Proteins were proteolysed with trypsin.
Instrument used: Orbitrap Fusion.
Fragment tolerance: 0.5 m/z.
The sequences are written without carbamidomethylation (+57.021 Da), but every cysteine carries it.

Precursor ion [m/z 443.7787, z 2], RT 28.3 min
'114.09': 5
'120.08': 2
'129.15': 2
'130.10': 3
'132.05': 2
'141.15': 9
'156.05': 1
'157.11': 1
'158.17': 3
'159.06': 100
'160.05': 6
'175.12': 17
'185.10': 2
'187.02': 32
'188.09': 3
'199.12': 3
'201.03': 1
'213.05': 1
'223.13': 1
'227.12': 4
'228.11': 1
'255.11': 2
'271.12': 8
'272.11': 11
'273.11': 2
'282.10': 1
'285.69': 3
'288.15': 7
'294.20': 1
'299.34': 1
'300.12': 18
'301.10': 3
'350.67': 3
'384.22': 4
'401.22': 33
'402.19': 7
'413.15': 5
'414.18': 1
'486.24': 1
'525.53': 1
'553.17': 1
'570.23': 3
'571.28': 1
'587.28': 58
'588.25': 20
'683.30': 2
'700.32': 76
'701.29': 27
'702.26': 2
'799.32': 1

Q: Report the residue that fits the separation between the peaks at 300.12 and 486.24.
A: Delta = 186.12; match: tryptophan (W) (residue mass 186.08).

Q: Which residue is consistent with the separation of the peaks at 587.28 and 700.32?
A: Difference 113.04, in line with leucine or isoleucine (L/I) (residue mass 113.08).

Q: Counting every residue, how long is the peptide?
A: It has 7 residues.

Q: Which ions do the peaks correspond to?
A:
mz,ion
175.12,y1 +R
288.15,y2 +L
401.22,y3 +L
587.28,y4 +W
700.32,y5 +L
350.67,y5²⁺
187.02,b2 +SV
300.12,b3 +L
486.24,b4 +W
158.17,y1-NH3
271.12,y2-NH3
384.22,y3-NH3
570.23,y4-NH3
272.11,a3
402.19,y3 isotope
588.25,y4 isotope
701.29,y5 isotope

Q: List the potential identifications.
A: SVLWLLR (very high)

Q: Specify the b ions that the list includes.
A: b2, b3 and b4.